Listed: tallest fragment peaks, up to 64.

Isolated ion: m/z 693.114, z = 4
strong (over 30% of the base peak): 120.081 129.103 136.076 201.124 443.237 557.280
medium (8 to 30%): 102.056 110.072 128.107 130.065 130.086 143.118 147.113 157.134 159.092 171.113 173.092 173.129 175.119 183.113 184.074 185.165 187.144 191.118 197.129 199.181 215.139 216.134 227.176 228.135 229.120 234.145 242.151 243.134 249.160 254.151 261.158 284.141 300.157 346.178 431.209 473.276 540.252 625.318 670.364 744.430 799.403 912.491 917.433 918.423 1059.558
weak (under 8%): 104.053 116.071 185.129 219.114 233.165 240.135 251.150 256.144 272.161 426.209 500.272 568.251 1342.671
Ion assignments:
y1 +R 175.119
y4 +PNG 443.237
y5 +N 557.280
y6 +I 670.364
y7 +E 799.403
y8 +L 912.491
y9 +F 1059.558
b2 +VT 201.124
b3 +A 272.161
b5 +ID 500.272
y4-NH3 426.209
y5-NH3 540.252
b2-H2O 183.113
b3-H2O 254.151
a2 173.129
int AI-CO 157.134
int TA 173.092
int AI 185.129
int LE-CO 215.139
int SK 216.134
int VQ 228.135
int ID 229.120
int FL-CO 233.165
int LE 243.134
int PW-CO 256.144
int FL 261.158
int PW 284.141
int AID 300.157
int PWF 431.209
E immonium 102.056
F immonium 120.081
W immonium 159.092
Best match: VTAIDISKDVQKEPWFLEINPNGR (0.90)
Mods: none
Chemical formula: C125H197N33O38
Matched intensity: 53%
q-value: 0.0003
Observed mass: 2768.427 Da

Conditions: The sample originates from Neurospora crassa. Sample details: strain: FGSC 2489; genotype: wild type; medium: Vogel's salts, pre-grown on 2% sucrose; treatment: D-galacturonic acid + L-rhamnose; dose: 1 mM each; time: 2 minute. Protein cleavage by trypsin. Instrument | Q Exactive.